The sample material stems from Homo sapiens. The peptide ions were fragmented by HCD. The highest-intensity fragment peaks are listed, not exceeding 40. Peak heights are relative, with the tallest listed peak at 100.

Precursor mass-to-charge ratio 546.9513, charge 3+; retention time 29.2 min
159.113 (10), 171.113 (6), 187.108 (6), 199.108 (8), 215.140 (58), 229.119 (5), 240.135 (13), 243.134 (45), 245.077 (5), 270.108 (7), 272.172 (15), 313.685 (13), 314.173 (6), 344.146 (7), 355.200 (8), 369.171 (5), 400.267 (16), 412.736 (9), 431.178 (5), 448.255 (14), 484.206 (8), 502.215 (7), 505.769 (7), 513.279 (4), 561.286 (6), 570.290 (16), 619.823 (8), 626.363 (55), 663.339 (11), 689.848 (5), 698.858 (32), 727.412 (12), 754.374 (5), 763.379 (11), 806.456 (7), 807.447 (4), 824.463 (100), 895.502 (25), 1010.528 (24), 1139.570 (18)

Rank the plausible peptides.
IEASVEDAPTPEKPR
Est. probability: 99%

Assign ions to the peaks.
- 272.172: y2
- 400.267: y3
- 626.363: y5
- 313.685: y5(2+)
- 727.412: y6
- 824.463: y7
- 412.736: y7(2+)
- 895.502: y8
- 448.255: y8(2+)
- 1010.528: y9
- 505.769: y9(2+)
- 1139.570: y10
- 570.290: y10(2+)
- 619.823: y11(2+)
- 663.339: y12(2+)
- 698.858: y13(2+)
- 763.379: y14(2+)
- 243.134: b2
- 314.173: b3
- 355.200: y6-H2O(2+)
- 806.456: y7-H2O
- 561.286: y10-H2O(2+)
- 689.848: y13-H2O(2+)
- 754.374: y14-H2O(2+)
- 215.140: a2
- 159.113: int SV-CO
- 171.113: int PT-CO
- 187.108: int SV
- 199.108: int PT
- 229.119: int VE
- 245.077: int ED
- 344.146: int VED
- 431.178: int SVED

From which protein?
SWI/SNF complex subunit SMARCC2 (SMARCC2, Q8TAQ2), residues 221 to 235.

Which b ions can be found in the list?
b2 and b3.